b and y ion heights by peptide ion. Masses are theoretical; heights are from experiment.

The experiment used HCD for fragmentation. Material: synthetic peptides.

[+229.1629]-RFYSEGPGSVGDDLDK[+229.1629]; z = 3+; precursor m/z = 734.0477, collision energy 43
    193.639; I=5 "b(1)(2+)"
    267.173; I=3 "b(2)(2+)"
    348.705; I=3 "b(3)(2+)"
    376.276; I=100 "y(1)"
    386.271; I=15 "b(1)"
    392.221; I=6 "b(4)(2+)"
    456.742; I=19 "b(5)(2+)"
    485.253; I=27 "b(6)(2+)"
    491.303; I=42 "y(2)"
    533.340; I=2 "b(2)"
    533.780; I=18 "b(7)(2+)"
    562.290; I=31 "b(8)(2+)"
    604.387; I=25 "y(3)"
    605.806; I=16 "b(9)(2+)"
    655.341; I=2 "b(10)(2+)"
    683.851; I=1 "b(11)(2+)"
    696.403; I=3 "b(3)"
    719.414; I=15 "y(4)"
    741.365; I=4 "b(12)(2+)"
    783.435; I=3 "b(4)"
    798.878; I=4 "b(13)(2+)"
    834.441; I=6 "y(5)"
    891.462; I=21 "y(6)"
    912.478; I=13 "b(5)"
    969.499; I=13 "b(6)"
    990.531; I=4 "y(7)"
    1077.562; I=2 "y(8)"
    1123.573; I=4 "b(8)"
    1134.584; I=2 "y(9)"
    1210.605; I=2 "b(9)"

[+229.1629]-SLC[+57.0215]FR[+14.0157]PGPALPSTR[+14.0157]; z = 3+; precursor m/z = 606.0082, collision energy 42
    189.135; I=100 "y(1)"
    290.182; I=5 "y(2)"
    294.179; I=3 "y(5)(2+)"
    317.202; I=24 "b(1)"
    377.214; I=3 "y(3)"
    378.224; I=7 "y(7)(2+)"
    430.286; I=34 "b(2)"
    454.255; I=9 "b(5)(2+)"
    455.261; I=5 "y(9)(2+)"
    474.267; I=53 "y(4)"
    531.292; I=11 "b(7)(2+)"
    540.320; I=3 "y(10)(2+)"
    587.351; I=21 "y(5)"
    590.317; I=52 "b(3)"
    613.854; I=6 "y(11)(2+)"
    615.337; I=38 "b(9)(2+)"
    658.388; I=44 "y(6)"
    671.879; I=33 "b(10)(2+)"
    693.869; I=3 "y(12)(2+)"
    720.405; I=4 "b(11)(2+)"
    737.385; I=22 "b(4)"
    750.411; I=15 "y(13)(2+)"
    755.441; I=28 "y(7)"
    763.921; I=9 "b(12)(2+)"
    812.462; I=28 "y(8)"
    814.445; I=5 "b(13)(2+)"
    909.515; I=80 "y(9)"
    1158.629; I=6 "b(8)"
    1342.750; I=3 "b(10)"

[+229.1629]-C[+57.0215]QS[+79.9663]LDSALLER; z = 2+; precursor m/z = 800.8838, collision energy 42
    175.119; I=100 "y(1)"
    304.162; I=12 "y(2)"
    390.201; I=49 "b(1)"
    417.246; I=13 "y(3)"
    518.259; I=19 "b(2)"
    530.330; I=8 "y(4)"
    601.367; I=10 "y(5)"
    688.399; I=96 "y(6)"
    803.426; I=11 "y(7)"
    916.510; I=10 "y(8)"

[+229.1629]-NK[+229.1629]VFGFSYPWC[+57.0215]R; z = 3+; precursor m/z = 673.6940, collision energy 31
    175.119; I=42 "y(1)"
    309.644; I=8 "y(4)(2+)"
    335.150; I=5 "y(2)"
    344.213; I=9 "b(1)"
    351.239; I=36 "b(2)(2+)"
    400.773; I=60 "b(3)(2+)"
    474.308; I=58 "b(4)(2+)"
    502.818; I=33 "b(5)(2+)"
    521.229; I=4 "y(3)"
    576.352; I=31 "b(6)(2+)"
    618.282; I=43 "y(4)"
    619.869; I=76 "b(7)(2+)"
    701.400; I=100 "b(8)(2+)"
    749.927; I=6 "b(9)(2+)"
    781.345; I=13 "y(5)"
    838.434; I=15 "y(11)(2+)"
    842.966; I=20 "b(10)(2+)"
    868.377; I=25 "y(6)"
    922.982; I=24 "b(11)(2+)"
    1004.629; I=4 "b(5)"
    1015.445; I=11 "y(7)"
    1072.467; I=46 "y(8)"
    1219.535; I=40 "y(9)"
    1238.730; I=6 "b(7)"
    1318.604; I=12 "y(10)"
    1401.793; I=8 "b(8)"

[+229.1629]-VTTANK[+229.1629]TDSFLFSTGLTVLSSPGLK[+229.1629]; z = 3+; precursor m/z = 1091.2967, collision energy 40
    322.221; I=4 "y(4)(2+)"
    329.239; I=17 "b(1)"
    376.276; I=49 "y(1)"
    430.286; I=7 "b(2)"
    489.360; I=11 "y(2)"
    531.334; I=5 "b(3)"
    537.340; I=4 "b(6)(2+)"
    546.381; I=10 "y(3)"
    602.371; I=7 "b(4)"
    643.434; I=100 "y(4)"
    645.377; I=63 "b(8)(2+)"
    688.893; I=18 "b(9)(2+)"
    716.414; I=3 "b(5)"
    730.466; I=32 "y(5)"
    762.427; I=41 "b(10)(2+)"
    817.498; I=37 "y(6)"
    818.480; I=11 "y(14)(2+)"
    818.969; I=48 "b(11)(2+)"
    892.503; I=28 "b(12)(2+)"
    930.582; I=26 "y(7)"
    936.019; I=14 "b(13)(2+)"
    986.543; I=7 "b(14)(2+)"
    1015.054; I=21 "b(15)(2+)"
    1029.651; I=9 "y(8)"
    1071.596; I=8 "b(16)(2+)"
    1073.672; I=5 "b(6)"
    1122.120; I=7 "b(17)(2+)"
    1130.698; I=10 "y(9)"
    1289.747; I=8 "b(8)"
    1523.847; I=3 "b(10)"

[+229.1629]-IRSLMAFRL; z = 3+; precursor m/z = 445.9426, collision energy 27
    451.278; I=50 "b(6)(2+)"
    506.309; I=100 "y(4)"
    524.812; I=50 "b(7)(2+)"
    637.349; I=50 "y(5)"

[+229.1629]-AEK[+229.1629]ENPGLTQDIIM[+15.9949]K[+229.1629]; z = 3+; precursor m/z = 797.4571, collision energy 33
    301.207; I=4 "b(1)"
    376.276; I=25 "y(1)"
    394.258; I=4 "b(3)(2+)"
    430.250; I=8 "b(2)"
    458.779; I=20 "b(4)(2+)"
    515.800; I=51 "b(5)(2+)"
    523.311; I=18 "y(2)"
    564.327; I=12 "b(6)(2+)"
    592.837; I=61 "b(7)(2+)"
    636.395; I=20 "y(3)"
    649.379; I=57 "b(8)(2+)"
    680.889; I=6 "y(10)(2+)"
    699.903; I=29 "b(9)(2+)"
    749.479; I=10 "y(4)"
    763.933; I=20 "b(10)(2+)"
    787.508; I=4 "b(3)"
    821.446; I=100 "b(11)(2+)"
    864.506; I=16 "y(5)"
    877.988; I=31 "b(12)(2+)"
    916.550; I=8 "b(4)"
    934.530; I=12 "b(13)(2+)"
    992.565; I=6 "y(6)"
    1008.048; I=2 "b(14)(2+)"
    1030.593; I=29 "b(5)"
    1093.612; I=8 "y(7)"
    1297.752; I=8 "b(8)"
    1360.771; I=4 "y(10)"
    1398.799; I=2 "b(9)"
    1641.885; I=2 "b(11)"

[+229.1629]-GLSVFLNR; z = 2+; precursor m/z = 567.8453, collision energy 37
    175.119; I=87 "y(1)"
    287.192; I=17 "b(1)"
    289.162; I=7 "y(2)"
    400.276; I=15 "b(2)"
    402.246; I=6 "y(3)"
    487.308; I=37 "b(3)"
    549.314; I=20 "y(4)"
    586.376; I=84 "b(4)"
    648.383; I=6 "y(5)"
    733.445; I=100 "b(5)"
    735.415; I=21 "y(6)"
    846.529; I=30 "b(6)"
    848.499; I=12 "y(7)"
    960.572; I=40 "b(7)"

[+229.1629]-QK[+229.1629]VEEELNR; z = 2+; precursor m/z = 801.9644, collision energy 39
    175.119; I=100 "y(1)"
    289.162; I=13 "y(2)"
    358.229; I=30 "b(1)"
    402.246; I=56 "y(3)"
    472.302; I=21 "b(4)(2+)"
    531.289; I=58 "y(4)"
    536.824; I=28 "b(5)(2+)"
    601.345; I=71 "b(6)(2+)"
    623.354; I=11 "y(8)(2+)"
    657.887; I=36 "b(7)(2+)"
    660.331; I=46 "y(5)"
    714.909; I=43 "b(8)(2+)"
    789.374; I=11 "y(6)"
    814.555; I=15 "b(3)"
    888.442; I=18 "y(7)"
    943.598; I=32 "b(4)"
    1072.640; I=19 "b(5)"
    1201.683; I=23 "b(6)"
    1245.700; I=9 "y(8)"
    1314.767; I=6 "b(7)"
    1428.810; I=33 "b(8)"

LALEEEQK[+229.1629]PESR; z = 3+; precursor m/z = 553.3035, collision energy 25
    175.119; I=2 "y(1)"
    185.128; I=27 "b(2)"
    244.627; I=1 "y(4)(2+)"
    262.151; I=4 "y(2)"
    298.213; I=6 "b(3)"
    423.256; I=8 "y(5)(2+)"
    427.255; I=4 "b(4)"
    487.285; I=10 "y(6)(2+)"
    488.246; I=25 "y(4)"
    551.806; I=17 "y(7)(2+)"
    556.298; I=1 "b(5)"
    585.832; I=10 "b(8)(2+)"
    616.328; I=45 "y(8)(2+)"
    680.849; I=61 "y(9)(2+)"
    685.340; I=1 "b(6)"
    737.391; I=100 "y(10)(2+)"
    742.396; I=1 "b(11)(2+)"
    772.910; I=39 "y(11)(2+)"
    813.399; I=1 "b(7)"

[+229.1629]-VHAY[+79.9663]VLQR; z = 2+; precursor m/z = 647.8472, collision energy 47
    175.119; I=100 "y(1)"
    303.178; I=17 "y(2)"
    329.239; I=62 "b(1)"
    390.686; I=65 "b(4)(2+)"
    416.262; I=10 "y(3)"
    466.298; I=55 "b(2)"
    515.330; I=12 "y(4)"
    537.335; I=52 "b(3)"
    780.364; I=22 "b(4)"
    829.397; I=14 "y(6)"
    966.456; I=7 "y(7)"

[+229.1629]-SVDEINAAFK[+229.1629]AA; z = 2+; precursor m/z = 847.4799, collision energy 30
    317.202; I=30 "b(1)"
    416.271; I=23 "b(2)"
    518.350; I=29 "y(3)"
    531.298; I=87 "b(3)"
    660.340; I=44 "b(4)"
    665.418; I=30 "y(4)"
    736.456; I=23 "y(5)"
    767.438; I=100 "b(10)(2+)"
    773.424; I=30 "b(5)"
    802.956; I=57 "b(11)(2+)"
    807.493; I=18 "y(6)"
    887.467; I=18 "b(6)"
    921.536; I=28 "y(7)"
    958.504; I=19 "b(7)"
    1029.541; I=19 "b(8)"
    1034.620; I=14 "y(8)"
    1163.662; I=32 "y(9)"
    1176.610; I=13 "b(9)"
    1278.689; I=13 "y(10)"
    1377.758; I=10 "y(11)"